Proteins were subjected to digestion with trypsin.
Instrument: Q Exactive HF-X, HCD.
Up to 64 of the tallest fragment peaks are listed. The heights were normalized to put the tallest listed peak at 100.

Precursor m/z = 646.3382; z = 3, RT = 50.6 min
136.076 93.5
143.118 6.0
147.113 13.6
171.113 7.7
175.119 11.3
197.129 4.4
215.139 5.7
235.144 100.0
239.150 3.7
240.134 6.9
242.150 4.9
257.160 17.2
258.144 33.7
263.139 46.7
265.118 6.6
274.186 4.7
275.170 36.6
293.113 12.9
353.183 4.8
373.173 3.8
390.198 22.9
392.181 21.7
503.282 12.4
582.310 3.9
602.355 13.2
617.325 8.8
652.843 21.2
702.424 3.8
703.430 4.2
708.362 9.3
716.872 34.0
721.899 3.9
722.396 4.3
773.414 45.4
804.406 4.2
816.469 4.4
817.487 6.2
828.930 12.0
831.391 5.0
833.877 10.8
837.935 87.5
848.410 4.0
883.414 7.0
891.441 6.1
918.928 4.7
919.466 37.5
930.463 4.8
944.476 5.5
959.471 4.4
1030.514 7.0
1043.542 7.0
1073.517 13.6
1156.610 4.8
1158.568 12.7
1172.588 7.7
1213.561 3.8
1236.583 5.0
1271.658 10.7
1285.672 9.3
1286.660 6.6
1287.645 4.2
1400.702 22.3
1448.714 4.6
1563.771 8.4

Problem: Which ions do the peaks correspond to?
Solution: y1 +K 147.113, y2 +Q 275.170, y3 +D 390.198, y4 +I 503.282, y5 +V 602.355, y7 +SD 804.406, y8 +S 891.441, y11++ +SRV 617.325, y12++ +A 652.843, y13++ +Q 716.872, y14++ +L 773.414, y15++ +E 837.935, y16++ +Y 919.466, b2 +VY 263.139, b3 +E 392.181, y2-H2O 257.160, y2-NH3 258.144, y3-NH3 373.173, y12-H2O 1286.660, y12-NH3 1287.645, y13-NH3++ 708.362, y15-H2O++ 828.930, b8-NH3 930.463, a2 235.144, internal-LQ 242.150, internal-YE-CO 265.118, internal-YE 293.113, Y immonium 136.076

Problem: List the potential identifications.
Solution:
1. VYELQASRVSSDVIDQK, 99%

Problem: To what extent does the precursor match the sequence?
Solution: m/z calculated: 646.3373. Resulting error: +1.3 ppm.

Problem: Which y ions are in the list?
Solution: y1, y2, y3, y4, y5, y7, y8, y11, y12, y13, y14, y15 and y16.

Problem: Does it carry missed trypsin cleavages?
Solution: Missed sites: 1, after R8.